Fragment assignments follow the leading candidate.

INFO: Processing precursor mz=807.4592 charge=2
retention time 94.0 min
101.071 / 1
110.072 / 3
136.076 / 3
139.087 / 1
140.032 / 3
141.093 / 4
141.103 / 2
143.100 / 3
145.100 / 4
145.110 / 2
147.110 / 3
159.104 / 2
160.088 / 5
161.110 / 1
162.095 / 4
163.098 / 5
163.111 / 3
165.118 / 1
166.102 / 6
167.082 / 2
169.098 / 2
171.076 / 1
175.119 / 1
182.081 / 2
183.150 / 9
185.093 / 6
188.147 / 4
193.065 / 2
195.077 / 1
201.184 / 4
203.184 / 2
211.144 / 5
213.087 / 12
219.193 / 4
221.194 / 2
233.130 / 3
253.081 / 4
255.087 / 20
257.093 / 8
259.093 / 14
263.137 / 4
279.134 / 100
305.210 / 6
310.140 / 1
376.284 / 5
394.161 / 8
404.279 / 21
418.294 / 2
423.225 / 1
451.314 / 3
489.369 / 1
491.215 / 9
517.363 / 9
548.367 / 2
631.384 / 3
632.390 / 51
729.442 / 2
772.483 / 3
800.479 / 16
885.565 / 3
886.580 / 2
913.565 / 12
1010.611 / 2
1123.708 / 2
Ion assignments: 182.081: y1 | 279.134: y2 | 394.161: y3 | 491.215: y4 | 404.279: b1 | 517.363: b2 | 632.390: b3 | 729.442: b4 | 800.479: b5 | 913.565: b6 | 1010.611: b7 | 1123.708: b8 | 376.284: a1 | 489.369: a2 | 772.483: a5 | 885.565: a6 | 141.103: int PA-CO | 169.098: int PA | 183.150: int IP-CO | 185.093: int DP-CO | 211.144: int IP | 213.087: int DP | 310.140: int PDP | 423.225: int PIPD | 136.076: Y immonium | 305.210: whole tag
Assignment: [iTRAQ8plex]-VLDPAIPIPDPY
Confidence: 99%
Close rivals: none
PTMs: an iTRAQ 8-plex tag on the N-terminus
Theoretical neutral mass: 1612.9019 Da
Cleavages seen: 11 of 11
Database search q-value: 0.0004
Protein match: Laminin subunit beta-2 (LAMB2, P55268)
Order taken from the database: none

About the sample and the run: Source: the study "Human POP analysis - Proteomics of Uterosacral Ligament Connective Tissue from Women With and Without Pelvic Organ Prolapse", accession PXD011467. The sample originates from Homo sapiens. Experimental condition: material: uterosacral ligament connective tissue. The peptides result from digestion with trypsin. Which instrument? Q Exactive.